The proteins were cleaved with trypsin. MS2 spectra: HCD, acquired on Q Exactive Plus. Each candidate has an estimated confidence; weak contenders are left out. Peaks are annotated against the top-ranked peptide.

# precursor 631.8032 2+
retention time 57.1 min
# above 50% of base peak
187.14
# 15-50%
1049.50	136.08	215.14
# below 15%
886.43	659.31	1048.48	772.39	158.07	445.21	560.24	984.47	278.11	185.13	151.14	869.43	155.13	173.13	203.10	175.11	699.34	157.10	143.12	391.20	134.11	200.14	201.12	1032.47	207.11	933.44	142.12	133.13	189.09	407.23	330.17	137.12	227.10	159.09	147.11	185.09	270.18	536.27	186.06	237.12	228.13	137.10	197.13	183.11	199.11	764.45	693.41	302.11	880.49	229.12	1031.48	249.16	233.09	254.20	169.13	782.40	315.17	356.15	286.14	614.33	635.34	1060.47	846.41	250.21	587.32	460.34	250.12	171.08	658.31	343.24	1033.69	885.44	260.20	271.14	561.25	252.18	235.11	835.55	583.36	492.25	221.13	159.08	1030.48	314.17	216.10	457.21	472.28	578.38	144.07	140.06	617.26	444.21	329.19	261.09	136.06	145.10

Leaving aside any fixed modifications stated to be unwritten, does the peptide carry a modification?
Yes (oxidation on M8).

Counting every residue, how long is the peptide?
10 residues in total.

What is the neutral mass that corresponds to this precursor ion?
Take the m/z, subtract 1.00728, multiply what remains by 2, and you get 1261.592 Da.

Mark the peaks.
| m/z | ion |
|---|---|
| 147.11 | y(1) +K |
| 260.20 | y(2) +L |
| 407.23 | y(3) +M[Oxidation] |
| 536.27 | y(4) +E |
| 699.34 | y(5) +Y |
| 846.41 | y(6) +F |
| 933.44 | y(7) +S |
| 1048.48 | y(8) +D |
| 215.14 | b(2) +TL |
| 330.17 | b(3) +D |
| 343.24 | y(3)-64 |
| 472.28 | y(4)-64 |
| 635.34 | y(5)-64 |
| 984.47 | y(8)-64 |
| 197.13 | b(2)-18 |
| 187.14 | a(2) |
| 136.08 | imm. Y |

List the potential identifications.
TLDSFYEM[Oxidation]LK - 0.99

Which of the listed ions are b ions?
b2 and b3.